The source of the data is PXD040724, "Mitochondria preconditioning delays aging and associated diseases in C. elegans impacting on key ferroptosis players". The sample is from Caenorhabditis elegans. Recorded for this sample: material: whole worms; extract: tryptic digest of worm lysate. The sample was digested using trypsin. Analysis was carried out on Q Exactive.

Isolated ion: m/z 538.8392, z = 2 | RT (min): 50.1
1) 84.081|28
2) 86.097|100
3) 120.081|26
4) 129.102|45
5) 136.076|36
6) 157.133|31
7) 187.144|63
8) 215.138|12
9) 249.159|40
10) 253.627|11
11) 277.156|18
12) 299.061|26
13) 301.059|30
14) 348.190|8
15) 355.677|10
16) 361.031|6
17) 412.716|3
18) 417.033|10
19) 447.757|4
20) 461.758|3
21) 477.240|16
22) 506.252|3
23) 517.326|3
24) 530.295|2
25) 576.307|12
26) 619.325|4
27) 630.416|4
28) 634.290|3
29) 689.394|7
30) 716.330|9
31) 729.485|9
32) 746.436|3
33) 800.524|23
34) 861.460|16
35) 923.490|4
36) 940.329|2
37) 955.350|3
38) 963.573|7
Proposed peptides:
#1 IYAVIIEKK [0.99]
Modified residues: none; Theoretical neutral mass: 1075.6641 Da; Precursor error: -0.3 ppm; Cleavages seen: 5 of 8; Protein match: DAF-16/FOXO Controlled, germline Tumor affecting (dct-16, Q9XX57); Residues: 71-79; Organism: Caenorhabditis elegans; Order not fixed by the main ion series: I6-K9
Peak labels:
ion	m/z
imm. K-NH3	84.08
imm. L/I	86.10
y1-H2O	129.10
imm. Y	136.08
a2	249.16
b2	277.16
b3	348.19
y4	517.33
y5	630.42
y6	729.49
y7	800.52
y8	963.57